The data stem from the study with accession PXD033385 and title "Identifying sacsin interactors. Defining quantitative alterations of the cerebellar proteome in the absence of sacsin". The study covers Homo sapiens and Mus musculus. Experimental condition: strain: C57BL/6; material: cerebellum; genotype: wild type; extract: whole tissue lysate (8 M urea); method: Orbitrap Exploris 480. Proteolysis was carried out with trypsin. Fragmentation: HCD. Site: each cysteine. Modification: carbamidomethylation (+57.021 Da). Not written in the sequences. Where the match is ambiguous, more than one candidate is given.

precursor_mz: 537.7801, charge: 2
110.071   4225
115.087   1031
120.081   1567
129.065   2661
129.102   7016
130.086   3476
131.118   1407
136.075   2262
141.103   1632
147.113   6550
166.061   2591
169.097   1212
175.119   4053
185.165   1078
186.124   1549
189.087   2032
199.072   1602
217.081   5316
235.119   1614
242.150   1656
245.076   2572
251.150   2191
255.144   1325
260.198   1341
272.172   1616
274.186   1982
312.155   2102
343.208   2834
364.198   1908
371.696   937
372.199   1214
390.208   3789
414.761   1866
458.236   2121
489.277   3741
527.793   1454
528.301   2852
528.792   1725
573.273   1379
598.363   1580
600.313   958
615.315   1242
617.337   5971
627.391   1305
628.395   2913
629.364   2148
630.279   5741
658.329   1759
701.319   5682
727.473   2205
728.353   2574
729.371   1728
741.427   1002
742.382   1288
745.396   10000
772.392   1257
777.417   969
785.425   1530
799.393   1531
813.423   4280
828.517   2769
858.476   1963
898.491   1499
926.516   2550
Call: DTIQQVSQR, probability 99%
Modified residues: none | Intensity explained: 29% | Backbone bonds with an ion: 7 of 8 | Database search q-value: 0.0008 | Protein: Oxidation resistance protein 1 (Oxr1, Q4KMM3) | Organism: Mus musculus | Residues whose order the peaks leave open: D1-T2
Fragment annotation: y6 745.396, y5 617.337, b2 217.081, y1 175.119, y3 390.208, y4 489.277, b3-18 312.155, a2 189.087, y7 858.476, y6-18^2 364.198, b2-18 199.072, b7 772.392, y3-18 372.199, y5-17 600.313